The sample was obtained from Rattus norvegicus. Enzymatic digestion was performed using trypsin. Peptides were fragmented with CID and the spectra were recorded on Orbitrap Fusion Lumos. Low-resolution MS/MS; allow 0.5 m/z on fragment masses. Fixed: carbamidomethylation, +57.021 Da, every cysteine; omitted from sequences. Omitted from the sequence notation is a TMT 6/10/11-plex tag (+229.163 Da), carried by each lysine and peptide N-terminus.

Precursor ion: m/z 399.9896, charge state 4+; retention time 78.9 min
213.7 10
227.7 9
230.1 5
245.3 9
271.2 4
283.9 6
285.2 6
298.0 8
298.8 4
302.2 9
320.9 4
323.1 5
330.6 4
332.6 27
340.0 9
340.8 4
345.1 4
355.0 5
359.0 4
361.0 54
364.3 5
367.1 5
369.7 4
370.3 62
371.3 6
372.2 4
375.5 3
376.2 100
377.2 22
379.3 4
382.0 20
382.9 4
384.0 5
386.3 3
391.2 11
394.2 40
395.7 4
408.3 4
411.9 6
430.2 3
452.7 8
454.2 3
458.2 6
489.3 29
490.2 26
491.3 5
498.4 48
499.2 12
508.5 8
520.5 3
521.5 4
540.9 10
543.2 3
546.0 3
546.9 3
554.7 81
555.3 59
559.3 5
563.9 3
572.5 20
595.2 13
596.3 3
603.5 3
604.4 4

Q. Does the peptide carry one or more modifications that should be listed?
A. Modifications to report: none.

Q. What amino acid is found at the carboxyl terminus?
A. It is lysine (K).

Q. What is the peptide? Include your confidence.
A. FLDEFLLNK
Estimated probability: 0.90

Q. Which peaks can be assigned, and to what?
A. y1 = 376.2, y3++ = 302.2, y7++ or b7++ = 554.7

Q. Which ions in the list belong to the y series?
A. y1 and y3.

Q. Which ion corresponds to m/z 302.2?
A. The identity of the m/z 302.2 peak is y3++: the last 3 residues (LNK), charge 2+.

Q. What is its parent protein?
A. Unconventional myosin-IXb (Myo9b, Q63358), residues 1474 to 1482.